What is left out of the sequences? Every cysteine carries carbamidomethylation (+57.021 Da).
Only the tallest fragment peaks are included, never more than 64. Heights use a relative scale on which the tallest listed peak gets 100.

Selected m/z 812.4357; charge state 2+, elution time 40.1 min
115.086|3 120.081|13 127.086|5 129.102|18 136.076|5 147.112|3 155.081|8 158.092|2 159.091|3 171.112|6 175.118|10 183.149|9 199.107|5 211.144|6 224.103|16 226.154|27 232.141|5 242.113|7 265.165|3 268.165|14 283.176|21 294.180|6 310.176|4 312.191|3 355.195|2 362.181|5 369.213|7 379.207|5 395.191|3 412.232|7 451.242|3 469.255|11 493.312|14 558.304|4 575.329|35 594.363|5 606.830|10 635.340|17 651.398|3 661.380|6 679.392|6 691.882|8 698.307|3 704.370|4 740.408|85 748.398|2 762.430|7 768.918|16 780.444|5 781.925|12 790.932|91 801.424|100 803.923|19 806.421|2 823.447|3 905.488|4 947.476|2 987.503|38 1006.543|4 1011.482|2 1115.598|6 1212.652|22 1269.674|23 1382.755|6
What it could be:
#1 [Carbamyl]-TPLGPKWPEPVFGR, 99%
Backbone bonds with an ion: 12 of 13
Protein match: Mannan-binding lectin serine protease 2 (MASP2, O00187)
Position in protein: 16-29
Organism: Homo sapiens
Neutral mass: 1622.857 Da
Stretches of unproven order: P10-V11
Explained peaks:
m/z 120.081: immonium F
m/z 127.086: int GP-28
m/z 155.081: int GP
m/z 158.092: y1-17
m/z 159.091: immonium W
m/z 171.112: int LG
m/z 175.118: y1
m/z 183.149: int PL-28
m/z 211.144: int PL
m/z 224.103: b2-18
m/z 226.154: int PK
m/z 232.141: y2
m/z 242.113: b2
m/z 268.165: int PLG
m/z 283.176: int GPK
m/z 355.195: b3
m/z 362.181: y3-17
m/z 379.207: y3
m/z 412.232: int PKW
m/z 469.255: int GPKW
m/z 493.312: int PLGPK
m/z 558.304: y9^2
m/z 575.329: y5
m/z 606.830: y10^2
m/z 635.340: y11^2
m/z 679.392: int PLGPKW
m/z 691.882: y12^2
m/z 704.370: y6
m/z 740.408: y13^2
m/z 801.424: y7
m/z 803.923: prec-17^2
m/z 806.421: b7-17
m/z 823.447: b7
m/z 987.503: y8
m/z 1115.598: y9
m/z 1212.652: y10
m/z 1269.674: y11
m/z 1382.755: y12

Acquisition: The sample is from Homo sapiens. Sample details: material: urine; clinical group: healthy; extract: protein fraction (ultrafiltration retentate, digested); fraction: fraction 3-5; method: LC-MS/MS, Q Exactive. Fragmentation by HCD.